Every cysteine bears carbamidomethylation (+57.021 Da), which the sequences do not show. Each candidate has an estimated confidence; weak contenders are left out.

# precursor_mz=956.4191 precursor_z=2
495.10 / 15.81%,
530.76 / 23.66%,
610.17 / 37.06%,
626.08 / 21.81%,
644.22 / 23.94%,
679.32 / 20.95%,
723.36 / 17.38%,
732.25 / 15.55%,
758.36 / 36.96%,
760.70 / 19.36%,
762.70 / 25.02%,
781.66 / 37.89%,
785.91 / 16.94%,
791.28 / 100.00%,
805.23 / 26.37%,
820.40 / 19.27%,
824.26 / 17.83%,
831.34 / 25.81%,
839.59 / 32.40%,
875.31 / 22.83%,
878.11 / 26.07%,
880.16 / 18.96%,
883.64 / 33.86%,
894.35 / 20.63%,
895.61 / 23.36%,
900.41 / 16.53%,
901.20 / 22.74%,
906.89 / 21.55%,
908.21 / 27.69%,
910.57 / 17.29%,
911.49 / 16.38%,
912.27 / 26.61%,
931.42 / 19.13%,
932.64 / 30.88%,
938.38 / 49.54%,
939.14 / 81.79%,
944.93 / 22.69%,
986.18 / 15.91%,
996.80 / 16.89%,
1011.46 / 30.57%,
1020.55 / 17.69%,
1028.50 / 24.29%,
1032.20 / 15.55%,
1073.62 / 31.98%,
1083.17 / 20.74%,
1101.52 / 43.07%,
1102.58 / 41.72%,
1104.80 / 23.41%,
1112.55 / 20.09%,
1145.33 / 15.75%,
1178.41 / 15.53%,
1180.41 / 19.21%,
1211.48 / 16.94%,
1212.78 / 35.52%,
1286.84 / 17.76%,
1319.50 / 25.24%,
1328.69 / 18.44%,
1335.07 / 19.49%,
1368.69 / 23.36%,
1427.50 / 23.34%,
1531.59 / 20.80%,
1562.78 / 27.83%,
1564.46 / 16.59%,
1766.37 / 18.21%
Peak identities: 1073.62 [y9]; 1319.50 [y11]; 1562.78 [y13]; 839.59 [b7]; 910.57 [b8]; 1368.69 [b12]; 1531.59 [b13]; 723.36 [b6-17]
Possible sequences:
* SYVDQM[+15.9949]VAEAEEYFSK (prob. 0.90)
Modifications: oxidation on M6
Calculated mass: 1910.8244 Da
Precursor error: -0.4 ppm
Explained intensity: 12%
Bonds covered: 6 of 15
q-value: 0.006
Neutral mass: 1910.824 Da
Order taken from the database: S1-V3, D4-Q5, M6-V7, E9-E12, F14-K16

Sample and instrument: The protease used was trypsin. Spectra were acquired by CID fragmentation. Fragment m/z values are accurate only to about 0.5.